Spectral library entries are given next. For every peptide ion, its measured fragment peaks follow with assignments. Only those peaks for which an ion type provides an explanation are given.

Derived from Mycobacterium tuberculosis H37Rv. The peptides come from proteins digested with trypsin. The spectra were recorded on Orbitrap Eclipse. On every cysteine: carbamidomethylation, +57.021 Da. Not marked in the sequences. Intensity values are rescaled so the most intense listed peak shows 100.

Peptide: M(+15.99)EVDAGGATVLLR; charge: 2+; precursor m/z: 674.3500
[175.119,25] <y1>,
[527.317,8] <y11-H2O++>,
[729.451,17] <y7>,
[786.475,100] <y8>,
[857.517,14] <y9>,
[972.547,24] <y10>,
[1071.632,26] <y11>,
[1200.674,9] <y12>
ID confidence: 0.99

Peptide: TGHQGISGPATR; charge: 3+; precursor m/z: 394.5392
[110.071,83] <imm(H)>,
[145.061,15] <internal SG>,
[158.092,29] <y1-NH3>,
[175.119,88] <y1>,
[195.088,18] <internal GH>,
[222.632,72] <y4++>,
[276.168,19] <y2>,
[278.126,15] <b3-H2O>,
[296.136,15] <b3>,
[323.146,12] <internal GHQ>,
[347.204,66] <y3>,
[380.168,13] <internal GHQG>,
[444.257,68] <y4>,
[481.215,29] <b5>,
[501.279,58] <y5>,
[588.312,100] <y6>
ID confidence: 0.99

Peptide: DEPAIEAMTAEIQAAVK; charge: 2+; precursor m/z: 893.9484
[245.076,23] <b2>,
[282.182,52] <internal PAI>,
[342.129,31] <b3>,
[411.222,27] <internal EPAI>,
[413.168,47] <b4>,
[482.262,23] <internal PAIEA>,
[758.440,28] <y7>,
[771.919,24] <y15++>,
[829.482,32] <y8>,
[930.528,56] <y9>,
[1061.569,60] <y10>,
[1132.600,70] <y11>,
[1261.647,100] <y12>,
[1374.730,28] <y13>
ID confidence: 0.99